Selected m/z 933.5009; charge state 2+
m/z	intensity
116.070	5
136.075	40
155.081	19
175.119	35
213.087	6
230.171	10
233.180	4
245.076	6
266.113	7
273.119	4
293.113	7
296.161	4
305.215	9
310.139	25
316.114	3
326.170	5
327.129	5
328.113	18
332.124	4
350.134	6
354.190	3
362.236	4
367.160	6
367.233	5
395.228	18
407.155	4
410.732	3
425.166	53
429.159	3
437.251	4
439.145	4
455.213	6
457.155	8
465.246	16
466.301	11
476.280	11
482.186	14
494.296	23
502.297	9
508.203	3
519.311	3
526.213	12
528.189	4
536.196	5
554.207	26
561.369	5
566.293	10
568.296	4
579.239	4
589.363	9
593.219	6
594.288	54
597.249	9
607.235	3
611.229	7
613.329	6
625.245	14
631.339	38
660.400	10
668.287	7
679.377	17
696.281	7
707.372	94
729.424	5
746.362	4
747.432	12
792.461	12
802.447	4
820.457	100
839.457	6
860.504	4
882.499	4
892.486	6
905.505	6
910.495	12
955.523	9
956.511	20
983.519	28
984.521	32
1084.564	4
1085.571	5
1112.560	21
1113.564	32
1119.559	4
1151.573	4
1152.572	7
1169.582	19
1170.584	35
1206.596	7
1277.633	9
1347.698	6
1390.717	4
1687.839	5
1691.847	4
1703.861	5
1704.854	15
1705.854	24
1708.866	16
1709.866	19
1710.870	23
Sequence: [+304.2071]-GNLASYPIDELVDR
Conf.: 99%
Next best: none
Molecular formula: C76[13C]7H133N19[15N]2O27
Calculated mass: 1864.9855 Da
Bonds covered: 10 of 13
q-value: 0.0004
Protein: Threonylcarbamoyladenosine tRNA methylthiotransferase (CDKAL1, Q5VV42)
Position in protein: 228-241
Species: Homo sapiens
What each peak is:
imm. Y	136.075
y5	631.339
y1	175.119
y8	956.511
b6	910.495
b5	747.432
b2	476.280
b4	660.400
y4	502.297
intact tag	305.215
y11	1277.633
b3	589.363
y10	1206.596
b6-H2O	892.486
y5-H2O	613.329
a3	561.369
b5-H2O	729.424
y12	1390.717
b1	362.236
y9	1119.559
a6	882.499
y2-NH3	273.119
y6	746.362

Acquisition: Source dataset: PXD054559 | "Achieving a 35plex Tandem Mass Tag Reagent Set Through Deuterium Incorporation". Sample source (organism): Homo sapiens. Experimental condition: material: cells. Proteolysis: trypsin. Fragmentation was carried out by HCD.